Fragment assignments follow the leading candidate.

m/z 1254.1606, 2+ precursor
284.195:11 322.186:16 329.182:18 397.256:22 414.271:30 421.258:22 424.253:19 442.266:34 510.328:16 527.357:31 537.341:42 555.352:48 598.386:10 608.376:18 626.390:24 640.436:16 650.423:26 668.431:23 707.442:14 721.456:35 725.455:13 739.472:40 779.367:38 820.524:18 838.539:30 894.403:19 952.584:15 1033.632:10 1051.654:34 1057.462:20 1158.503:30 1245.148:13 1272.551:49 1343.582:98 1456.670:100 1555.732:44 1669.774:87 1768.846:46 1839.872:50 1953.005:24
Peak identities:
  322.186 y2 +FR
  421.258 y3 +V
  779.367 y6 +NED
  894.403 y7 +D
  1057.462 y8 +Y
  1158.503 y9 +T
  1272.551 y10 +N
  1343.582 y11 +A
  1456.670 y12 +L
  1555.732 y13 +V
  1669.774 y14 +N
  1768.846 y15 +V
  1839.872 y16 +A
  1953.005 y17 +L
  329.182 b4
  442.266 b5 +L
  555.352 b6 +L
  668.431 b7 +L
  739.472 b8 +A
  838.539 b9 +V
  952.584 b10 +N
  1051.654 b11 +V
  424.253 b5-H2O
  537.341 b6-H2O
  650.423 b7-H2O
  721.456 b8-H2O
  820.524 b9-H2O
  1033.632 b11-H2O
  414.271 a5
  527.357 a6
  640.436 a7
  1245.148 precursor-H2O^2
  284.195 internal GLL
Peptide call: LGTGLLLAVNVLANTYDNEDVFR - very high, 99%
PTMs: none; Molecular formula: C112H179N29O36; Precursor mass error: -0.0 ppm; Bond coverage: 16 of 22; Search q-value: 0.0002; Neutral mass: 2506.307 Da

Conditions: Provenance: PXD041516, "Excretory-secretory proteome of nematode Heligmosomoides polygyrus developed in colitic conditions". The biological material was derived from Heligmosomoides polygyrus bakeri. Sample details: material: excretory-secretory products; time: L4 stage (6 days post infection). Peptides were generated by digestion with trypsin. Instrument: LTQ Orbitrap Elite.